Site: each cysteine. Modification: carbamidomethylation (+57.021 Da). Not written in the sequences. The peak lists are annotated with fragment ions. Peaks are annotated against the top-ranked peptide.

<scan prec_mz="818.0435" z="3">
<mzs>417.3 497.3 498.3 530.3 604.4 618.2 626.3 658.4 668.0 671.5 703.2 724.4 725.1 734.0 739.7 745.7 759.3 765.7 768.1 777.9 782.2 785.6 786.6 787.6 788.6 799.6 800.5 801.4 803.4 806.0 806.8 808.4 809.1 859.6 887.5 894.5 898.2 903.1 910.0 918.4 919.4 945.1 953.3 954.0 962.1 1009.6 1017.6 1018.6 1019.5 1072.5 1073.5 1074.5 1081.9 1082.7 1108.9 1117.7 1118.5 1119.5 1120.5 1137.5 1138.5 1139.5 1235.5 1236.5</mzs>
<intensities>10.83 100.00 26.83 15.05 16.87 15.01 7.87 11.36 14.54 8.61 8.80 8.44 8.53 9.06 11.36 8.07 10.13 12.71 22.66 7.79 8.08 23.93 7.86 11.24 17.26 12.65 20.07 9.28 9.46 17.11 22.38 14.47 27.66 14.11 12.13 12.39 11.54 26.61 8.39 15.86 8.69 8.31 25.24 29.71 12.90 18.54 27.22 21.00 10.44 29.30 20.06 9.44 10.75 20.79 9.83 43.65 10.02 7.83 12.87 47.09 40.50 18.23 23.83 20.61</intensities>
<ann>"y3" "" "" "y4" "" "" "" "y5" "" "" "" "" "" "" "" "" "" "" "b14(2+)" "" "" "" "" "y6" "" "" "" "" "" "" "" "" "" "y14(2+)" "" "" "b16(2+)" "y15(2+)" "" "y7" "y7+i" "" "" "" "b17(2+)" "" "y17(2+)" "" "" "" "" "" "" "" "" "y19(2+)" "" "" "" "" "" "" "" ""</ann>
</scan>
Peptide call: FAAEQTSAERGQEEMEQINQR [99%]
Modified residues: none | Chemical formula: C99H158N32O39S | Error: +0.1 ppm | Matched intensity: 21% | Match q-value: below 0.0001 | Protein match: Mitochondria-eating protein C-terminal domain-containing protein (A0A8W8KIX9) | Residues: 88-108 | Species: Magallana gigas | Order taken from the database: F1-A2, A3-E4, Q5-T6, A8-E14, N19-R21

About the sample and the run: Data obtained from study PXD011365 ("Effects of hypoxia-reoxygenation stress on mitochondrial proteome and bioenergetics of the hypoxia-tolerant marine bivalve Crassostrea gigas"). The biological material was derived from Magallana gigas. The sample: material: gill mitochondria; extract: phosphoprotein-enriched mitochondrial proteins. Digestion: trypsin. The fragment scans are low resolution (about ±0.5 m/z).